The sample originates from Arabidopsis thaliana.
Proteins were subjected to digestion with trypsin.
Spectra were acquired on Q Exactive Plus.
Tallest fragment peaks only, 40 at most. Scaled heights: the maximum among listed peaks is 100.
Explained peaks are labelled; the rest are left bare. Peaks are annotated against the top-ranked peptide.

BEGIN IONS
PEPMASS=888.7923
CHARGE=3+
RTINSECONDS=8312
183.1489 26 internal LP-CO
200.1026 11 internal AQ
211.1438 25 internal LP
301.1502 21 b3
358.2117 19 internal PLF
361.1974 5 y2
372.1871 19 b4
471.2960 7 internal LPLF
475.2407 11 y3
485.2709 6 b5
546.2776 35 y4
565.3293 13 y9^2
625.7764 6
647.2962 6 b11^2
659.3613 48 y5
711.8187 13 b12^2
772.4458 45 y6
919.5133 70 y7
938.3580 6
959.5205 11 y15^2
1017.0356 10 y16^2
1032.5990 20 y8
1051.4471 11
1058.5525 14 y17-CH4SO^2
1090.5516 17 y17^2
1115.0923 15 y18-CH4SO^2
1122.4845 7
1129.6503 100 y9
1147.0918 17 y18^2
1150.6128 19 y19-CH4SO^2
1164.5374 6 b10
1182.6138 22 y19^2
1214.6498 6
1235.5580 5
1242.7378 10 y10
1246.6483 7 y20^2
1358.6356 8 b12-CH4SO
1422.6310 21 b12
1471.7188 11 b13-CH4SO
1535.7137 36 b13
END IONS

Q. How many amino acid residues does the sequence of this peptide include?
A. 22 residues long.

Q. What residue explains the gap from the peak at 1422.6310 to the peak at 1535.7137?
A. It works out to 113.0827, which fits leucine or isoleucine (L/I) (residue mass 113.0841).

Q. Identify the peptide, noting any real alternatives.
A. TAQALM(ox)DFNREELPLFILANWR (confidence 0.99)

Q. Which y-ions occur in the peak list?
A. y2, y3, y4, y5, y6, y7, y8, y9, y10, y15, y16, y17, y18, y19 and y20.